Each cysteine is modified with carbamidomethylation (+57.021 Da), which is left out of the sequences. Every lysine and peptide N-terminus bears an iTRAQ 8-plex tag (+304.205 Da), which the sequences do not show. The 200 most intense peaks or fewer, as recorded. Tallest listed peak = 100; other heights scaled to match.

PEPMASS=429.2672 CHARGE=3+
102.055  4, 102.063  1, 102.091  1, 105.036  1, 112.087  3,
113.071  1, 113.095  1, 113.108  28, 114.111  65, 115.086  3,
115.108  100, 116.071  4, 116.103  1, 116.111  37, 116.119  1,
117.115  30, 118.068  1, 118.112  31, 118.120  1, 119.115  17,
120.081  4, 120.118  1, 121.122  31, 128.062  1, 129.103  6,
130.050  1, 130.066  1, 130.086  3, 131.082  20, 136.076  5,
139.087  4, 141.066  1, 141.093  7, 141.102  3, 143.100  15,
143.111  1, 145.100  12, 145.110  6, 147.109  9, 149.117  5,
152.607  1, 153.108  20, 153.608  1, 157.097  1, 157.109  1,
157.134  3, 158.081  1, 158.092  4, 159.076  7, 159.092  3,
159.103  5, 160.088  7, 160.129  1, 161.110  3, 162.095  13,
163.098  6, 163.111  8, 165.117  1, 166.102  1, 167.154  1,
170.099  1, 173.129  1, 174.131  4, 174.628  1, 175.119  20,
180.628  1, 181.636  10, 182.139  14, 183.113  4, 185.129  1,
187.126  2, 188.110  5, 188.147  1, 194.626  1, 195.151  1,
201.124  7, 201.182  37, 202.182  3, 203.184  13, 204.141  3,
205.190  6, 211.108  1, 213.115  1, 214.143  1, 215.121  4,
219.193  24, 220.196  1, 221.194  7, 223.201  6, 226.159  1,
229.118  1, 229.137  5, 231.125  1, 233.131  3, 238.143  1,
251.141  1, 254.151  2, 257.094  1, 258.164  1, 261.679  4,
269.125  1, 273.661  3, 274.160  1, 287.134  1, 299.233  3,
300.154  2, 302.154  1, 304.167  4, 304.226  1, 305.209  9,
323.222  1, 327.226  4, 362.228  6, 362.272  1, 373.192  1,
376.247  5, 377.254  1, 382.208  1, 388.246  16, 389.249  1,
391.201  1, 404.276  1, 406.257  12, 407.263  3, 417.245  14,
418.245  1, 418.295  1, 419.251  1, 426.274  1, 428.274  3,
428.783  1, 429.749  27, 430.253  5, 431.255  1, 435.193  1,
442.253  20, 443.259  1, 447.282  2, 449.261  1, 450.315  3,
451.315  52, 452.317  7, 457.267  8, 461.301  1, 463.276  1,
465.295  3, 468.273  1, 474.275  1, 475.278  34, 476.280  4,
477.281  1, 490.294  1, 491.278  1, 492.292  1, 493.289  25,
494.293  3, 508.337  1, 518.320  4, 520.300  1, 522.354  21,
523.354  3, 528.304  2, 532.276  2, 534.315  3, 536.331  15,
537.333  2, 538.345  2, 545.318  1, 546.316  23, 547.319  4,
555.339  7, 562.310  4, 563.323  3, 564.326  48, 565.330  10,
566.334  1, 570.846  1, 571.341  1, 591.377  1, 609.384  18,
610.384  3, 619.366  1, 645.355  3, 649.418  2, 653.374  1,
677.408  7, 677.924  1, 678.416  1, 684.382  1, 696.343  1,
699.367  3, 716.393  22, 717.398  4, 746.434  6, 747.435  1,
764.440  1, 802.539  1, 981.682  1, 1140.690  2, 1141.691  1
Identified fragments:
451.315: y(1) +K
226.159: y(1)++
522.354: y(2) +A
261.679: y(2)++
609.384: y(3) +S
406.257: b(1) +T
493.289: b(2) +S
564.326: b(3) +A
677.408: b(4) +L
764.440: b(5) +S
591.377: y(3)-H2O
388.246: y(5)-H2O++
475.278: b(2)-H2O
546.316: b(3)-H2O
746.434: b(5)-H2O
465.295: a(2)
536.331: a(3)
649.418: a(4)
305.209: intact tag
113.108: reporter
114.111: reporter
115.108: reporter
116.103: reporter
116.111: reporter
116.119: reporter
117.115: reporter
118.112: reporter
118.120: reporter
119.115: reporter
120.118: reporter
121.122: reporter
407.263: b(1) iso1
452.317: y(1) iso1
476.280: b(2)-H2O iso1
477.281: b(2)-H2O iso2
494.293: b(2) iso1
523.354: y(2) iso1
537.333: a(3) iso1
547.319: b(3)-H2O iso1
565.330: b(3) iso1
566.334: b(3) iso2
610.384: y(3) iso1
678.416: b(4) iso1
747.435: b(5)-H2O iso1
Candidate sequences:
* TSALSAK	95%
Calculated monoisotopic mass: 1284.7863 Da; Precursor error: -5.1 ppm; Matched intensity: 53%; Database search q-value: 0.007; Order taken from the database: none

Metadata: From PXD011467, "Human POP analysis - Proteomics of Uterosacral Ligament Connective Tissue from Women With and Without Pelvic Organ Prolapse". Organism(s): Homo sapiens. Experimental condition: material: uterosacral ligament connective tissue. Proteins were cut into peptides with trypsin. Source instrument: Q Exactive.